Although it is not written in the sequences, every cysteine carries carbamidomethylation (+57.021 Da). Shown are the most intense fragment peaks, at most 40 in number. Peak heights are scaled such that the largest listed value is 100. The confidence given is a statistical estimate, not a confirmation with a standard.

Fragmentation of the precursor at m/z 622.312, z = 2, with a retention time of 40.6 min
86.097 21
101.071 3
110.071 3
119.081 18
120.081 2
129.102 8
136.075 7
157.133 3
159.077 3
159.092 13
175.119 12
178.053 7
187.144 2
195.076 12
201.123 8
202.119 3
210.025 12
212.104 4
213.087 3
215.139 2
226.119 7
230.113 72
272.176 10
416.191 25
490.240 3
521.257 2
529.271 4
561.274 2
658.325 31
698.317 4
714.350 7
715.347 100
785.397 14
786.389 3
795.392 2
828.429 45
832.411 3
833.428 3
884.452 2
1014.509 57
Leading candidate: TQWLGPAGNGSR - confident, 99%
Modifications: none
Calculated mass: 1242.6105 Da
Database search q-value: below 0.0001
Species: Amycolatopsis mediterranei
Measured neutral mass: 1242.609 Da
Residues whose order the peaks leave open: T1-Q2, G8-S11
Assignments:
immonium L/I	86.097
immonium Q	101.071
immonium W	159.092
y1	175.119
a2	202.119
b2-H2O	212.104
b2-NH3	213.087
int(GPA)	226.119
b2	230.113
b3	416.191
y5	490.240
b4	529.271
y6	561.274
y7	658.325
y8-NH3	698.317
y8	715.347
y9	828.429
y10	1014.509

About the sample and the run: Species of origin: Amycolatopsis mediterranei S699. Recorded for this sample: material: cells. Protease for the digest: trypsin. The experiment used Q Exactive as its mass spectrometer.